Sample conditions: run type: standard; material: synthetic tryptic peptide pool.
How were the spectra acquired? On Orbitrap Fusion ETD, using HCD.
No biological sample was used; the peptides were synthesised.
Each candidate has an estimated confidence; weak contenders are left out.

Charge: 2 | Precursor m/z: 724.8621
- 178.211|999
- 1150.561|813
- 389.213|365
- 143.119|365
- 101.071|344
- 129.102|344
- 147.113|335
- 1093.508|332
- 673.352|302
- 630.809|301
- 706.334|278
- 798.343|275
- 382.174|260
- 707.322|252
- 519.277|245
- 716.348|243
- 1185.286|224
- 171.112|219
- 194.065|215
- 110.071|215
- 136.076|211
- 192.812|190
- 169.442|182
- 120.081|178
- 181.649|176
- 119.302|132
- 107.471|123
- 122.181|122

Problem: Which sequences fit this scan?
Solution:
1. GLQGYQEGNINQK [99%]

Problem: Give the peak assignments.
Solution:
101.07,Q immonium
129.10,y1-H2O
136.08,Y immonium
143.12,a2
147.11,y1
171.11,b2
389.21,y3
519.28,b5
630.81,y11-H2O++
673.35,y6
716.35,parent-NH3++
1093.51,y9
1150.56,y10